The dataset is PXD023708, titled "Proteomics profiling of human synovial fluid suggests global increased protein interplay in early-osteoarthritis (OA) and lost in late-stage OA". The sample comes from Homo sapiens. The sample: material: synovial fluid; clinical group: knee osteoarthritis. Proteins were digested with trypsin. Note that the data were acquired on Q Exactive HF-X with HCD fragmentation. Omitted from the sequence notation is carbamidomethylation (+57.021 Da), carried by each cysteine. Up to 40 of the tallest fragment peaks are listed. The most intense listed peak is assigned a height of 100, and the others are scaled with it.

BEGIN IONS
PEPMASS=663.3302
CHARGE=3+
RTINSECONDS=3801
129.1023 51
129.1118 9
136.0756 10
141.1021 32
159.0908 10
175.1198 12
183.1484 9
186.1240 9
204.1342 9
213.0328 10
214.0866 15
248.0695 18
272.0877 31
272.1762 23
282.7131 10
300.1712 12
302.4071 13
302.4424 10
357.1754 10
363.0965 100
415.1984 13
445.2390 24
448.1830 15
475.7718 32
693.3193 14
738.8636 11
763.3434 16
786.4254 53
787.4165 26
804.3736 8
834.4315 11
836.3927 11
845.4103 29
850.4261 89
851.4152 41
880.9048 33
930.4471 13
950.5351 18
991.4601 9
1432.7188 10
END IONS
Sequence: KVFLDCCN(deam)YITELRR (0.90)
Formula: C86H138N24O26S2; Monoisotopic mass: 1986.9656 Da; Precursor error: +1.6 ppm; Share of listed intensity explained: 16%; From protein: Complement C3 (C3, P01024); Organism: Homo sapiens; Order not fixed by the main ion series: F3-D5, C6-N8, Y9-R14
Fragment matches:
ion	m/z
y1	175.1198
y7	950.5351
y7++	475.7718
y10++	693.3193
y13++	880.9048
y14++	930.4471
immonium R	129.1118
immonium Y	136.0756